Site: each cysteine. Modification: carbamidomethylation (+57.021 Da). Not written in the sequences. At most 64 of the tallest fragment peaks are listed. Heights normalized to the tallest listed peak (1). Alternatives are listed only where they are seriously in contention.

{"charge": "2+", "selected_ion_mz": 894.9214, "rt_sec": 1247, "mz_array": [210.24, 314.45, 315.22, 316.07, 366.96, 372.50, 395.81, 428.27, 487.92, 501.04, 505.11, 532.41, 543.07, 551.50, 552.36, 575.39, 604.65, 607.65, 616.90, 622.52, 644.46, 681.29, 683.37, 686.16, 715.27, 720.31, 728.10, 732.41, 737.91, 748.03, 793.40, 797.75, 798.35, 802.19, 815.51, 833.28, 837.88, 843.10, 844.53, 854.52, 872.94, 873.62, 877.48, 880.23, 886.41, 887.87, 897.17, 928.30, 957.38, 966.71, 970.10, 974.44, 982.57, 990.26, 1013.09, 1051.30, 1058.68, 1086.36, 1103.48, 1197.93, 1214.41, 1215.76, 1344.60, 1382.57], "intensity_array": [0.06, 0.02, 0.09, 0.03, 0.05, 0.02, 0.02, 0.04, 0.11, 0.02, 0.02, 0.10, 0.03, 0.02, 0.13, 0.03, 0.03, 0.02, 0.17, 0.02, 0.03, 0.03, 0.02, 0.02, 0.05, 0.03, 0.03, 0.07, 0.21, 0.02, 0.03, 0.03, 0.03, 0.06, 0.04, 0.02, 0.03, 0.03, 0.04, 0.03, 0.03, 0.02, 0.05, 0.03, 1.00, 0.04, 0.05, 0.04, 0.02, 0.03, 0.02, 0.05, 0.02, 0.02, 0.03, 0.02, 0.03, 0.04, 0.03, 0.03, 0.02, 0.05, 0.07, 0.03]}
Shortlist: {"NAELEEELEAERNSR": "almost certain"}
Modifications: none | Chemical formula: C71H117N23O31 | Calculated monoisotopic mass: 1787.8286 Da | Intensity explained: 63% | Observed mass: 1787.828 Da
Fragment matches: b3+ at 315.22, b4+ at 428.27, y8++ at 487.92, y4+ at 532.41, y9++ at 552.36, y10++ at 616.90, y5-NH3+ at 644.46, y6+ at 732.41, y12++ at 737.91, b7-NH3+ at 798.35, b7+ at 815.51, y7-NH3+ at 844.53, prec-H2O++ at 886.41, b8+ at 928.30, y8+ at 974.44, y9+ at 1103.48, y10-NH3+ at 1215.76, y11-NH3+ at 1344.60

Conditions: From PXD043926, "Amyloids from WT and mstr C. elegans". The sample was sourced from Caenorhabditis elegans. Experimental condition: strain: N2; genotype: wild type; material: whole worms; time: young adult; extract: amyloid enrichment (water-recovered, NaCl-precipitated insoluble fraction). Enzyme: trypsin. Note that the data were acquired on Orbitrap Fusion Lumos with HCD fragmentation. Fragments were measured at unit resolution, so match them within 0.5 m/z.